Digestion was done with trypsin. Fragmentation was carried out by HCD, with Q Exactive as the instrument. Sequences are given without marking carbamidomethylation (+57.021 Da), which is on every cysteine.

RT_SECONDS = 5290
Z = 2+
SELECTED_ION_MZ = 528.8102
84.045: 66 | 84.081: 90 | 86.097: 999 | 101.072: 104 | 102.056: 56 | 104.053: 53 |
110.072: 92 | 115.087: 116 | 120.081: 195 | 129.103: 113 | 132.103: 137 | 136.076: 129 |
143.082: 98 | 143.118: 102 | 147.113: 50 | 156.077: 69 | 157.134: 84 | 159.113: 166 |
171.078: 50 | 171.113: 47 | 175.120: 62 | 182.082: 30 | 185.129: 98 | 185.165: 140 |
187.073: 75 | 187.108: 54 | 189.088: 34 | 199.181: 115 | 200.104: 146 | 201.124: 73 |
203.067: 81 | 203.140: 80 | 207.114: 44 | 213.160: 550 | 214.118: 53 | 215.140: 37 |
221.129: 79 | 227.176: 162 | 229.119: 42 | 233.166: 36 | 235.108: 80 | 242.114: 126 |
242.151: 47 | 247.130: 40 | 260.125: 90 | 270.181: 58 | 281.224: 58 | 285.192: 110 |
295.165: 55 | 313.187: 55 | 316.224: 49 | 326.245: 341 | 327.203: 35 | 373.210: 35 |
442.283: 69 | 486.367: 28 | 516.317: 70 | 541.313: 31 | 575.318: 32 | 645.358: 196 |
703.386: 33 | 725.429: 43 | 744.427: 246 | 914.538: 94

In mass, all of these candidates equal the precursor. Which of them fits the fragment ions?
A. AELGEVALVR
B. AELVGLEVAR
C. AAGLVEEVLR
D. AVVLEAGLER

AAGLVEEVLR, labeled C.

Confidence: 99%
Peak labels:
ion	m/z
E-H2O immonium	84.045
L/I immonium	86.097
E immonium	102.056
a_2	115.087
b_2	143.082
y_1	175.120
b_3	200.104
int AGL	242.151
int GLV	270.181
a_4	285.192
b_4	313.187
y_4	516.317
y_5	645.358
y_6	744.427
y_8	914.538